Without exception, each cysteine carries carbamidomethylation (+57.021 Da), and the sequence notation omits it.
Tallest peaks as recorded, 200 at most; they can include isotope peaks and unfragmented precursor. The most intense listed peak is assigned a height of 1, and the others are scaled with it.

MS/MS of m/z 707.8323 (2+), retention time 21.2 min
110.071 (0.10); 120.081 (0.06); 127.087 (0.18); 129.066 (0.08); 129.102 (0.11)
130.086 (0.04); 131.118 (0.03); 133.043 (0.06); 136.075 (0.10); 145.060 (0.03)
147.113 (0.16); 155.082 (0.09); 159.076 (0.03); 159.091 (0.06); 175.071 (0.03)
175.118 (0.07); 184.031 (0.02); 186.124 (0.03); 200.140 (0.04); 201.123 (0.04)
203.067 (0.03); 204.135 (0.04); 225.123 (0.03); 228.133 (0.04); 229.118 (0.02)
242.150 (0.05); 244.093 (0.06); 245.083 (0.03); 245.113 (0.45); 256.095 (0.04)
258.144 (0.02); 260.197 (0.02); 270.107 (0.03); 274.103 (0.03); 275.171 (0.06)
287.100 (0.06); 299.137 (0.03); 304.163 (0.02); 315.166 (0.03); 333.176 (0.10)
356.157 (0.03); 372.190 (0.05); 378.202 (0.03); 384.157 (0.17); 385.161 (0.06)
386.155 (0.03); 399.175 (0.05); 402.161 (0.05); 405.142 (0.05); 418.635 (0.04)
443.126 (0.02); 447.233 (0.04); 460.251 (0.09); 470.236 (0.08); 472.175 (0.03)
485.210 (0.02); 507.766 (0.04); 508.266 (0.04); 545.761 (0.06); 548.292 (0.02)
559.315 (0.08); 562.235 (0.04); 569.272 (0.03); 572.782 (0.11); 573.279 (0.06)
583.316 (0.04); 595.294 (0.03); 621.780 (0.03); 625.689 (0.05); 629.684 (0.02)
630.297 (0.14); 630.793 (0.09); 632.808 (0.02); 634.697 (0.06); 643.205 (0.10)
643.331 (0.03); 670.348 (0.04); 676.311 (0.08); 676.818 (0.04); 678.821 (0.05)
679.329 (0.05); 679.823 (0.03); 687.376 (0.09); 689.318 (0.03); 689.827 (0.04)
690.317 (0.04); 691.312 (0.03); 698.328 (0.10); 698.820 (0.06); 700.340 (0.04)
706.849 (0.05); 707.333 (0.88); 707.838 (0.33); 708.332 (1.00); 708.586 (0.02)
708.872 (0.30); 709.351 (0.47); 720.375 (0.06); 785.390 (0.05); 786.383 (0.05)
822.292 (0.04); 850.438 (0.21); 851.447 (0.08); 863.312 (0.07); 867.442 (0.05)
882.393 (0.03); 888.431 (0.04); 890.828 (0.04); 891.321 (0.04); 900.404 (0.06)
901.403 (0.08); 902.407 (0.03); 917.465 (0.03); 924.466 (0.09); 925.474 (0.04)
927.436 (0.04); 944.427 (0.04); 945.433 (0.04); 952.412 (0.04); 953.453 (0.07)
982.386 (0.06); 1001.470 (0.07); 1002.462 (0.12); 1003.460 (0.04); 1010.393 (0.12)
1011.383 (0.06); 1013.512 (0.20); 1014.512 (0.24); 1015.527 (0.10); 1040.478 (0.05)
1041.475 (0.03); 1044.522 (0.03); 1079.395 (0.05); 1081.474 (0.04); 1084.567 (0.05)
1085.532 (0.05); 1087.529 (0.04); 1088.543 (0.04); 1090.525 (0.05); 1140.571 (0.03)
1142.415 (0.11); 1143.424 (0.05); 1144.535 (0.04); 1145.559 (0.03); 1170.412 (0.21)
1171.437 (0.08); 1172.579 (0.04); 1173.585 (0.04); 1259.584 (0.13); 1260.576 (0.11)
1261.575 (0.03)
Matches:
- GADSAYYQVGQAGK (high, 99%)
Calculated mass: 1413.6525 Da
Precursor error: -1.7 ppm
Matched intensity: 18%
Bond coverage: 10 of 13
Protein: 1-phosphatidylinositol 3-phosphate 5-kinase (Pikfyve, Q9Z1T6)
Protein's organism: Mus musculus
Measured neutral mass: 1413.650 Da
Order not fixed by the main ion series: G1-A2, S4-A5, G10-Q11
Fragment annotation: y_1 = 147.113, y_2 = 204.135, y_3 = 275.171, y_5 = 460.251, y_6 = 559.315, y_7 = 687.376, y_8 = 850.438, y_9 = 1013.512, b_2 = 129.066, b_3 = 244.093, b_5 = 402.161, y_1-18 = 129.102, y_1-17 = 130.086, y_2-18 = 186.124, y_3-17 = 258.144, y_7-17 = 670.348, b_5-18 = 384.157, parent-18^2 = 698.820, ADS internal = 274.103, Imm-Y = 136.075, b_5-18+i = 385.161, y_8+i = 851.447, y_9+i = 1014.512

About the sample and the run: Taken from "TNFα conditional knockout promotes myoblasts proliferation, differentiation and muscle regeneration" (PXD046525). Source organism: Mus musculus. The sample: material: primary myoblasts; genotype: floxed control (Tnf flox); time: 2 days differentiation; extract: cytoplasmic protein fraction. Proteins were cut into peptides with trypsin. Run on Orbitrap Exploris 480, fragmented with HCD.